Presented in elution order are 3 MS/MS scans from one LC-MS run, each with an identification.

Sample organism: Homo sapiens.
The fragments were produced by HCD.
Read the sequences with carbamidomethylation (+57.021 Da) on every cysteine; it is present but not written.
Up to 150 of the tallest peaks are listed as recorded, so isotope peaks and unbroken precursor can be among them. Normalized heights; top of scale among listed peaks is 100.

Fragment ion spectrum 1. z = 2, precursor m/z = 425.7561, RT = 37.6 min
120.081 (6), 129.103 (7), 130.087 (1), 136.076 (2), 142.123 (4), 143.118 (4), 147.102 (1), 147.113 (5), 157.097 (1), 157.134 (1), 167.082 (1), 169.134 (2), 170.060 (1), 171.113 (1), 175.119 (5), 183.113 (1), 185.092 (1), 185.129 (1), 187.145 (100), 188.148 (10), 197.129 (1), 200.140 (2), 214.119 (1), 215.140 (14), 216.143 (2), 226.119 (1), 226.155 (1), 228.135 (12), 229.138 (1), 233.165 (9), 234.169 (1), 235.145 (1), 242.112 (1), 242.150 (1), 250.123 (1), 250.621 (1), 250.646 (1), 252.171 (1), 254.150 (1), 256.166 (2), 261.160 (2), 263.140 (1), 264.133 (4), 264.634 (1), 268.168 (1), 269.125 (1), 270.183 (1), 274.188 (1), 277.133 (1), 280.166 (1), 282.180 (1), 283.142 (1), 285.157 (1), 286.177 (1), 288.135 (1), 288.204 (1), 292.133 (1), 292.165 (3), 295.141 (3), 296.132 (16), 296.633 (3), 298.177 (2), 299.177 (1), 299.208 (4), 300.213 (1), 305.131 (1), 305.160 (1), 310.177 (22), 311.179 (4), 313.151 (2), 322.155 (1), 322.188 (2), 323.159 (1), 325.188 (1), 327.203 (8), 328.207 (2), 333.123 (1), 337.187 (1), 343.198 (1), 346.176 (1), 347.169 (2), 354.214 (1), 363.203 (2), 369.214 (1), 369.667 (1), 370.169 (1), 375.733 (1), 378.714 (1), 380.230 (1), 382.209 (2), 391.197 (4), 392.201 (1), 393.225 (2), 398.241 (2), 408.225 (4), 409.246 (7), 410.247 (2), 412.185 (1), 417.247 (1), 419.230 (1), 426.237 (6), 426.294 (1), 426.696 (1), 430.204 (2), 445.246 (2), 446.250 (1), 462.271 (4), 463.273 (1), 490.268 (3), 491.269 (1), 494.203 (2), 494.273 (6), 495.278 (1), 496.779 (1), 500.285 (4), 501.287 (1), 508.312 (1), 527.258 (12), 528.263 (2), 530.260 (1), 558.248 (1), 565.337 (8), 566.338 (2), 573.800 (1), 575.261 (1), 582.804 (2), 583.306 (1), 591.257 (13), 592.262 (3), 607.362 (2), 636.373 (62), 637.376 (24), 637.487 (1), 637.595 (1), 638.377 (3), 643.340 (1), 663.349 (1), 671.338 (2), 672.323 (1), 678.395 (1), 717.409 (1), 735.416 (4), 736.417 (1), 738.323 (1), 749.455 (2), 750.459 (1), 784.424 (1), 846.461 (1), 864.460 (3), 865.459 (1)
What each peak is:
- 147.113: y_1
- 310.177: y_2
- 409.246: y_3
- 508.312: y_4
- 565.337: y_5
- 636.373: y_6
- 749.455: y_7
- 215.140: b_2
- 286.177: b_3
- 343.198: b_4
- 129.103: y_1-H2O
- 130.087: y_1-NH3
- 292.165: y_2-H2O
- 197.129: b_2-H2O
- 268.168: b_3-H2O
- 325.188: b_4-H2O
- 187.145: a_2
- 417.247: parent-NH3++
- 157.097: internal GV
- 157.134: internal IA-CO
- 185.129: internal IA
- 228.135: internal AGV
- 235.145: internal VY-CO
- 242.150: internal IAG
- 256.166: internal GVV
- 263.140: internal VY
- 327.203: internal AGVV
- 419.230: internal GVVY
- 136.076: Y immonium
- 188.148: a_2 13C
- 216.143: b_2 13C
- 229.138: internal AGV 13C
- 311.179: y_2 13C
- 328.207: internal AGVV 13C
- 410.247: y_3 13C
- 566.338: y_5 13C
- 637.376: y_6 13C
- 638.377: y_6 13C2
- 750.459: y_7 13C
Matches: {"TIAGVVYK": 0.99}
Matched intensity: 61% | Residues the ladder does not order: none

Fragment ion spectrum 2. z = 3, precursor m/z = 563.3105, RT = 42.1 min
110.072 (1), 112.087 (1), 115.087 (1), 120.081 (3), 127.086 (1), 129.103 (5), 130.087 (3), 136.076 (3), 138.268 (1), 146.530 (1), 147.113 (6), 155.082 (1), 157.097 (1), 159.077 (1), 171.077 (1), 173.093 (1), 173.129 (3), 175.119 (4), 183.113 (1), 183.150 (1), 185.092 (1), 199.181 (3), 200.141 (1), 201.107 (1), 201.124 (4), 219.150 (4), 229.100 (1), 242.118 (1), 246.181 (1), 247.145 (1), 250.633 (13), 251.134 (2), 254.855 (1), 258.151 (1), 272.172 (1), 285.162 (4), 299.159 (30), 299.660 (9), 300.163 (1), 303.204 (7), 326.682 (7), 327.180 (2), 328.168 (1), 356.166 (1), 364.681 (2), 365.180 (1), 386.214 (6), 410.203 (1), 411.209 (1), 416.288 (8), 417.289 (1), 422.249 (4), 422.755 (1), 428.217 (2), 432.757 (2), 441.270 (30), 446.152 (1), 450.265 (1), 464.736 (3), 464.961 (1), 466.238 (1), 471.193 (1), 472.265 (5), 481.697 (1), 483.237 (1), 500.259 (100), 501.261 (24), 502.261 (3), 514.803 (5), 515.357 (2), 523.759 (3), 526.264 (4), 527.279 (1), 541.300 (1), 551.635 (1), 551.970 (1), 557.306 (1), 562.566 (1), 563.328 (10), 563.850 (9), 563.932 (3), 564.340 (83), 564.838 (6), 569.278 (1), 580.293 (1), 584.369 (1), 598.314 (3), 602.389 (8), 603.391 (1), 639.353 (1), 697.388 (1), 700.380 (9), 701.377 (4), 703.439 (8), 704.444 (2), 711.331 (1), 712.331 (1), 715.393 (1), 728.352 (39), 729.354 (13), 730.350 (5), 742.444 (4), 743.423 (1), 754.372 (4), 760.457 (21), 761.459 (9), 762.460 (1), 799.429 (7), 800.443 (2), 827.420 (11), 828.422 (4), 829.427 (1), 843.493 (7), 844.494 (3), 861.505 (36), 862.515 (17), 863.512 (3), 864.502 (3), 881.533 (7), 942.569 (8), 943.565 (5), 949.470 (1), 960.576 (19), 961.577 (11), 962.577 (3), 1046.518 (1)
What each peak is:
- 147.113: y_1
- 246.181: y_2
- 303.204: y_3
- 416.288: y_4
- 515.357: y_5
- 602.389: y_6
- 703.439: y_7
- 760.457: y_8
- 861.505: y_9
- 960.576: y_10
- 386.214: b_3
- 500.259: b_4
- 250.633: b_4++
- 299.159: b_5++
- 728.352: b_6
- 364.681: b_6++
- 827.420: b_7
- 464.736: b_8++
- 129.103: y_1-H2O
- 130.087: y_1-NH3
- 742.444: y_8-H2O
- 743.423: y_8-NH3
- 843.493: y_9-H2O
- 422.249: y_9-H2O++
- 942.569: y_10-H2O
- 483.237: b_4-NH3
- 242.118: b_4-NH3++
- 711.331: b_6-NH3
- 356.166: b_6-NH3++
- 472.265: a_4
- 799.429: a_7
- 557.306: parent-H2O+++
- 157.097: internal GV
- 159.077: internal TG
- 173.129: internal VT-CO
- 183.113: internal VT-H2O
- 201.107: internal PM-CO
- 201.124: internal VT
- 229.100: internal PM
- 328.168: internal PMV
- 112.087: R-NH3 immonium
- 251.134: b_4++ 13C
- 299.660: b_5++ 13C
- 300.163: b_5++ 13C2
- 365.180: b_6++ 13C
- 417.289: y_4 13C
- 501.261: b_4 13C
- 502.261: b_4 13C2
- 603.391: y_6 13C
- 704.444: y_7 13C
- 729.354: b_6 13C
- 761.459: y_8 13C
- 762.460: y_8 13C2
- 828.422: b_7 13C
- 829.427: b_7 13C2
- 844.494: y_9-H2O 13C
- 862.515: y_9 13C
- 863.512: y_9 13C2
- 943.565: y_10-H2O 13C
- 961.577: y_10 13C
- 962.577: y_10 13C2
Matches: {"RTQNPMVTGTSVLGVK": 0.99}
Matched intensity: 66% | Residues the ladder does not order: R1-Q3

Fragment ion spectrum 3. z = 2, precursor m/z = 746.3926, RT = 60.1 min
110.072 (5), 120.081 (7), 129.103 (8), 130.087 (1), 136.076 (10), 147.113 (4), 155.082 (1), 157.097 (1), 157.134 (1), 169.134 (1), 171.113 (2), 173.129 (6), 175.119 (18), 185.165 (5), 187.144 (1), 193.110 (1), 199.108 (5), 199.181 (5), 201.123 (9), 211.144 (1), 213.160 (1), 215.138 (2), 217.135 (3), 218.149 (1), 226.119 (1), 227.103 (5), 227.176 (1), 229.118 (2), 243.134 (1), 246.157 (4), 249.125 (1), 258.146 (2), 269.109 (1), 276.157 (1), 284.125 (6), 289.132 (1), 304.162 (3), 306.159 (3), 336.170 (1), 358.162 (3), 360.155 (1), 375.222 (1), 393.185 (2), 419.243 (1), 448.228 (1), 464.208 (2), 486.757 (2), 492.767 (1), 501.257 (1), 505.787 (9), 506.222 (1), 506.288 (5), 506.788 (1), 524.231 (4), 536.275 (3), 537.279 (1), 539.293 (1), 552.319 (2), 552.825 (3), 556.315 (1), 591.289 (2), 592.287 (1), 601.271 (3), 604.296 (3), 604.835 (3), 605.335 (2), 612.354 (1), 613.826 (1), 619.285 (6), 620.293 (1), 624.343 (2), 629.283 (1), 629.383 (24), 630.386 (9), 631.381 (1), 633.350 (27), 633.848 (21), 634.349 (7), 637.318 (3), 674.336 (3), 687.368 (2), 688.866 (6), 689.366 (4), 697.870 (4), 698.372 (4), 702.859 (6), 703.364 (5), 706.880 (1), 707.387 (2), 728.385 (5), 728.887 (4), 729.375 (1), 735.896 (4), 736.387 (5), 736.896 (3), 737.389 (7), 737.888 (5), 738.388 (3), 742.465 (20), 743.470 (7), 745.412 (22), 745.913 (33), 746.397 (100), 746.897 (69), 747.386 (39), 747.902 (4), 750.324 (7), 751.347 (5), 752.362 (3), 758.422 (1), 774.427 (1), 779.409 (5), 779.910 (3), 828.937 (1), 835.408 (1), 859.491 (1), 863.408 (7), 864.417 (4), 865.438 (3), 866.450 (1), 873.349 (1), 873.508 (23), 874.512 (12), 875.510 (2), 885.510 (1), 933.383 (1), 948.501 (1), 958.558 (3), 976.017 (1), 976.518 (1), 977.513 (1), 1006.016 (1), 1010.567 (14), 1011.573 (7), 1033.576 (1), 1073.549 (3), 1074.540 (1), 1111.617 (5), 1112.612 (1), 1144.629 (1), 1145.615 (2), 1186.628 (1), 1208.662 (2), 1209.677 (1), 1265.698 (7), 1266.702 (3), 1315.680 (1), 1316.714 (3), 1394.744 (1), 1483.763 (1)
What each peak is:
- 175.119: y_1
- 306.159: y_2
- 419.243: y_3
- 629.383: y_5
- 742.465: y_6
- 873.508: y_7
- 1010.567: y_8
- 505.787: y_8++
- 1111.617: y_9
- 556.315: y_9++
- 1208.662: y_10
- 604.835: y_10++
- 1265.698: y_11
- 633.350: y_11++
- 1394.744: y_12
- 697.870: y_12++
- 227.103: b_2
- 284.125: b_3
- 619.285: b_6
- 750.324: b_7
- 863.408: b_8
- 1073.549: b_10
- 1186.628: b_11
- 289.132: y_2-NH3
- 612.354: y_5-NH3
- 624.343: y_11-H2O++
- 688.866: y_12-H2O++
- 601.271: b_6-H2O
- 199.108: a_2
- 591.289: a_6
- 737.389: parent-H2O++
- 746.397: parent++
- 155.082: internal GP
- 199.181: internal LL-CO
- 211.144: internal LP
- 227.176: internal LL
- 269.109: internal HM
- 336.170: internal PTH
- 110.072: H immonium
- 506.288: y_8++ 13C
- 506.788: y_8++ 13C2
- 592.287: a_6 13C
- 605.335: y_10++ 13C
- 620.293: b_6 13C
- 630.386: y_5 13C
- 633.848: y_11++ 13C
- 634.349: y_11++ 13C2
- 689.366: y_12-H2O++ 13C
- 698.372: y_12++ 13C
- 737.888: parent-H2O++ 13C
- 738.388: parent-H2O++ 13C2
- 743.470: y_6 13C
- 746.897: parent++ 13C
- 864.417: b_8 13C
- 874.512: y_7 13C
- 875.510: y_7 13C2
- 1011.573: y_8 13C
- 1112.612: y_9 13C
- 1266.702: y_11 13C
Matches: {"PEGPTHMLPLLMR": 0.99}
Matched intensity: 62% | Residues the ladder does not order: P9-L10